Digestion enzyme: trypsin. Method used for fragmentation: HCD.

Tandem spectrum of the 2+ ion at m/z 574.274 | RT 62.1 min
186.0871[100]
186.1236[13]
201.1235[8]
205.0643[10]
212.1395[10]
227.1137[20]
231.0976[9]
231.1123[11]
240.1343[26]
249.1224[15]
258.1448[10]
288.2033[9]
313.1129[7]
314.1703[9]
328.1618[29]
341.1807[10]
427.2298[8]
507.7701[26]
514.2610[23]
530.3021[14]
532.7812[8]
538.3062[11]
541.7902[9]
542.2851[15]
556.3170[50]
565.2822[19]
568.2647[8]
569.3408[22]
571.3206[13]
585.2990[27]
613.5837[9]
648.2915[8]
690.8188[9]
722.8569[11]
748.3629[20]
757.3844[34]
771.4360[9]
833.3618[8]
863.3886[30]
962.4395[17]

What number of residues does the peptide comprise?
Residues: 11.

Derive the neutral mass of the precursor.
By the relation M = (m/z − 1.00728) × 2, M is 1146.533 Da.

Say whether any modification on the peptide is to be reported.
The answer is no.

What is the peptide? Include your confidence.
1. ANVDYASVTAH	near certain

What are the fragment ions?
186.0871 (b2); 863.3886 (y8); 328.1618 (y3); 585.2990 (y6); 240.1343 (int(ASV-H2O)); 514.2610 (y5); 227.1137 (y2); 748.3629 (y7); 258.1448 (int(ASV)); 427.2298 (y4)

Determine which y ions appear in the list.
y2, y3, y4, y5, y6, y7 and y8.

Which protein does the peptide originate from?
Small ribosomal subunit protein uS3 (rpsC, Q8KAH8), residues 182 to 192.

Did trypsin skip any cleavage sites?
No.

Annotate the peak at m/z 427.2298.
Ion: y4. m/z: 427.2298. Corresponds to the last 4 residues (VTAH), charge 1+.